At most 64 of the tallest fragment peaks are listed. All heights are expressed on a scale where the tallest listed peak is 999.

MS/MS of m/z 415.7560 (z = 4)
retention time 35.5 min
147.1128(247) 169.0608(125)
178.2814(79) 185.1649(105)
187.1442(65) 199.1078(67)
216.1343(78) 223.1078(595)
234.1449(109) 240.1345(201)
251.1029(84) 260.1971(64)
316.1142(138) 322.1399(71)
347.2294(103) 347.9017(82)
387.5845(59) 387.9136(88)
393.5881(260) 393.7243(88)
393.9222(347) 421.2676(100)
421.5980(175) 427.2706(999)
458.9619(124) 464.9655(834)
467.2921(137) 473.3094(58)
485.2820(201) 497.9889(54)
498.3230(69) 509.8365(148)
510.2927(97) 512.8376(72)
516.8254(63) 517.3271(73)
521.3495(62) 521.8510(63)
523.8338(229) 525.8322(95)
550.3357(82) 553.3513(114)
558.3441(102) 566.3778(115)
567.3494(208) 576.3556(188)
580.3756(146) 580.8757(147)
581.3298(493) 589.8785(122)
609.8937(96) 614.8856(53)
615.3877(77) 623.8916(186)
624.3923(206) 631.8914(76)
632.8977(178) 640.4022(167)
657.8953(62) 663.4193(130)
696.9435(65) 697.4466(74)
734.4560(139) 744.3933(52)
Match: (pyro)-QGVLTHGRVRLLLSK (firm)
Chemical formula: C74H130N24O19
Monoisotopic mass: 1658.9944 Da
Intensity explained: 44%
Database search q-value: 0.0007
Neutral mass: 1658.995 Da
Order not shown by the fragments: Q1-G2, G7-L12
Peak identities: y1+ (147.1128), b2+ (169.0608), y2-H2O+ (216.1343), y2+ (234.1449), a3+ (240.1345), b3-NH3+ (251.1029), y3+ (347.2294), y9+++ (347.9017), y10+++ (393.5881), y10+++ isotope (393.9222), y11+++ (427.2706), y12+++ (464.9655), y13+++ (497.9889), y13+++ isotope (498.3230), y9-NH3++ (512.8376), y9++ (521.3495), y9++ isotope (521.8510), y10-H2O++ (580.8757), y10++ (589.8785), y11-NH3++ (631.8914), y11++ (640.4022), y12++ (696.9435), y12++ isotope (697.4466)

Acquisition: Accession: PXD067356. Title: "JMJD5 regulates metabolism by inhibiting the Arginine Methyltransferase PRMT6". The study's record names Homo sapiens and Mus musculus. Sample details: genotype: JMJD5 catalytically dead mutant. The digesting enzyme was trypsin. Fragmentation was carried out by HCD, with Orbitrap Fusion Lumos as the instrument.